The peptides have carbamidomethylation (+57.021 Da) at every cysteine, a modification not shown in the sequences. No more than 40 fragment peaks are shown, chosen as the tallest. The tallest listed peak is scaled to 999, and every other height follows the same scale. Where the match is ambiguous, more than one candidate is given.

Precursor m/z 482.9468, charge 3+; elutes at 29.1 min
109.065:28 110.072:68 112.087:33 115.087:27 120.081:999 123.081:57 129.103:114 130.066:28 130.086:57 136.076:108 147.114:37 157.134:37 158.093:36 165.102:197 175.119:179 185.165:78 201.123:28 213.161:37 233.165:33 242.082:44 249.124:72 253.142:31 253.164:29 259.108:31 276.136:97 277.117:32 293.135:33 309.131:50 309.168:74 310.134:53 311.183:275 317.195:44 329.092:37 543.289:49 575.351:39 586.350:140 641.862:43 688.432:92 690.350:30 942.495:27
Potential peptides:
- FQLVLRFPEAAR	high
Elemental formula: C68H107N19O16
Monoisotopic mass: 1445.8143 Da
Precursor mass error: +2.9 ppm
Bond coverage: 5 of 11
Species: Nitrospira moscoviensis
Neutral mass: 1445.819 Da
Residues whose order the peaks leave open: F1-Q2, L3-R6, P8-E9
Annotation:
mz,ion
112.087,imm. R-NH3
120.081,imm. F
158.093,y1-NH3
175.119,y1
185.165,int. LV-CO
213.161,int. LV
259.108,b2-NH3
276.136,b2
317.195,y3
543.289,y5
586.350,y10++
641.862,y11-NH3++
690.350,y6

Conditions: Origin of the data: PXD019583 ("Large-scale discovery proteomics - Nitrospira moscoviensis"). Material from Nitrospira moscoviensis was analysed. Experimental condition: strain: M-1; genome: NZ_CP011801.1; material: cells; medium: NOB mineral salts medium with nitrite; setting: membrane bioreactor, steady state; extract: membrane protein fraction (DDM solubilised). Enzyme: trypsin. Spectra were acquired on Q Exactive.